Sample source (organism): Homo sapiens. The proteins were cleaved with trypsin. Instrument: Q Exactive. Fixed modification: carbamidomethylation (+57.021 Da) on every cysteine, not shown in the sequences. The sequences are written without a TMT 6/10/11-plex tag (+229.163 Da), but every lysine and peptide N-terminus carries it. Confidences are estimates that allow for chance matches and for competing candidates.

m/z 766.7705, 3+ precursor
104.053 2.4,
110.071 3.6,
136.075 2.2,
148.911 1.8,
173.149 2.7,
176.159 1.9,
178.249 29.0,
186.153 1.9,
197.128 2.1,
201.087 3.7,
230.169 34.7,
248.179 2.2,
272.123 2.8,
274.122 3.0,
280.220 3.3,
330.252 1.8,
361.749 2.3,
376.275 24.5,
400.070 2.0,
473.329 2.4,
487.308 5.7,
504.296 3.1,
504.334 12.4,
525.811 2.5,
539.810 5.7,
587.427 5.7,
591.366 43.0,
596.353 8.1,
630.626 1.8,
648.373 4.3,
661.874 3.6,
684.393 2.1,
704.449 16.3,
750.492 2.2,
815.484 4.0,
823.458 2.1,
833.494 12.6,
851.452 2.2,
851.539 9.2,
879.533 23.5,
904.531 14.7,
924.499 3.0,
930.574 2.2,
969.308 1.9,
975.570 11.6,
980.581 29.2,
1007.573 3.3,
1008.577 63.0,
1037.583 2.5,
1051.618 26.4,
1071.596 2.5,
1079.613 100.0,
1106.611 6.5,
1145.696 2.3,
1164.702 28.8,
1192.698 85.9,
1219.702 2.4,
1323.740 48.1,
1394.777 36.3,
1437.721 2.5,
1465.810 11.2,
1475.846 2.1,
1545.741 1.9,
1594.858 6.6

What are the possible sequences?
KYEEALMAAEISQK
Match confidence: 99%

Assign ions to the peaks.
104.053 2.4 [Imm-M],
110.071 3.6 [unknown],
136.075 2.2 [Imm-Y],
148.911 1.8 [unknown],
173.149 2.7 [unknown],
176.159 1.9 [unknown],
178.249 29.0 [unknown],
186.153 1.9 [unknown],
197.128 2.1 [unknown],
201.087 3.7 [int. EA],
230.169 34.7 [cleaved tag],
248.179 2.2 [unknown],
272.123 2.8 [int. AAE],
274.122 3.0 [int. MAA],
280.220 3.3 [unknown],
330.252 1.8 [unknown],
361.749 2.3 [unknown],
376.275 24.5 [y1],
400.070 2.0 [unknown],
473.329 2.4 [unknown],
487.308 5.7 [y2-17],
504.296 3.1 [unknown],
504.334 12.4 [y2],
525.811 2.5 [unknown],
539.810 5.7 [unknown],
587.427 5.7 [b1],
591.366 43.0 [y3],
596.353 8.1 [unknown],
630.626 1.8 [unknown],
648.373 4.3 [unknown],
661.874 3.6 [unknown],
684.393 2.1 [unknown],
704.449 16.3 [y4],
750.492 2.2 [b2],
815.484 4.0 [y5-18],
823.458 2.1 [unknown],
833.494 12.6 [y5],
851.452 2.2 [unknown],
851.539 9.2 [a3],
879.533 23.5 [b3],
904.531 14.7 [y6],
924.499 3.0 [unknown],
930.574 2.2 [unknown],
969.308 1.9 [unknown],
975.570 11.6 [y7],
980.581 29.2 [a4],
1007.573 3.3 [unknown],
1008.577 63.0 [b4],
1037.583 2.5 [unknown],
1051.618 26.4 [a5],
1071.596 2.5 [unknown],
1079.613 100.0 [b5],
1106.611 6.5 [y8],
1145.696 2.3 [unknown],
1164.702 28.8 [a6],
1192.698 85.9 [b6],
1219.702 2.4 [y9],
1323.740 48.1 [b7],
1394.777 36.3 [b8],
1437.721 2.5 [unknown],
1465.810 11.2 [b9],
1475.846 2.1 [unknown],
1545.741 1.9 [unknown],
1594.858 6.6 [b10]

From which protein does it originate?
Vacuolar protein sorting-associated protein 41 homolog (VPS41, P49754), residues 374 to 387.